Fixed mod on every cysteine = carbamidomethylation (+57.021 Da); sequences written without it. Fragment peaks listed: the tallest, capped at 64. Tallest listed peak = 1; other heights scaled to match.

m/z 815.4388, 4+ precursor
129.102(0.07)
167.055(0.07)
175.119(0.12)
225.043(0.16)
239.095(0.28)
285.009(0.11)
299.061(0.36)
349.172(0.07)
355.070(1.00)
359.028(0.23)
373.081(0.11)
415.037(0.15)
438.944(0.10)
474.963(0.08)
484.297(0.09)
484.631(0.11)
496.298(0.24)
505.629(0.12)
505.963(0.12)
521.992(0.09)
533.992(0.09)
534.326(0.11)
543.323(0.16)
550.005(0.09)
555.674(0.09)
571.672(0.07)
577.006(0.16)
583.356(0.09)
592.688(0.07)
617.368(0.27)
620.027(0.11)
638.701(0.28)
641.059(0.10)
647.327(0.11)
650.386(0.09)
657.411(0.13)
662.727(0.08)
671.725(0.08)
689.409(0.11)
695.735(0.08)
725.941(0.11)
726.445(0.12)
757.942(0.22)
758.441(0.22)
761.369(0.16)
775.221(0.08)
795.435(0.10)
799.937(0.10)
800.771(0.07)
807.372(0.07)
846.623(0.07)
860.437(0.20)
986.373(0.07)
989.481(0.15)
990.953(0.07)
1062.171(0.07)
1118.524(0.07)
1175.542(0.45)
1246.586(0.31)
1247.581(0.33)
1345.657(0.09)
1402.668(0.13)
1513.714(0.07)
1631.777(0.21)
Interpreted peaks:
175.12: y1
505.63: b13(3+)
505.96: b13(3+) M+1
543.32: b14(3+)
577.01: b15(3+)
638.70: b17(3+)
647.33: y5
671.73: b18(3+)
689.41: b12(2+)
757.94: b13(2+)
758.44: b13(2+) M+1
761.37: y6
860.44: y7
989.48: y8
1118.52: y9
1175.54: y10
1246.59: y11
1247.58: y11 M+1
1345.66: y12
1402.67: y13
1513.71: y14-NH3
1631.78: y15
Peptide call: RGQRPAKPLLLM(+15.99)HITQGVAGEEVNTAHYR (high)
Mods: oxidation on M12 | Calculated monoisotopic mass: 3257.7204 Da | Mass error: +1.8 ppm | Explained intensity: 40% | From protein: Iron-sulfur cluster assembly protein SufD (sufD, P77689) | Protein's organism: Escherichia coli | Order not fixed by the main ion series: R1-M12, T25-Y28

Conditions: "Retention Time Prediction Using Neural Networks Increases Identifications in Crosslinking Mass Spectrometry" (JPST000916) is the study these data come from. The sample was obtained from Escherichia coli. The study develops a neural network (xiRT) to predict chromatographic retention times of crosslinked peptides and uses them to rescore crosslink identifications. Data come from a DSS-crosslinked E. coli lysate separated by SEC, SCX, hSAX and reversed-phase chromatography, and from a crosslinked Fanconi anaemia monoubiquitin ligase complex separated by SCX and reversed phase. Sample conditions: material: Fanconi anaemia monoubiquitin ligase complex; extract: SCX fractionation; fraction: SCX 25 to 28. Proteolysis was carried out with trypsin. Which instrument? Q Exactive.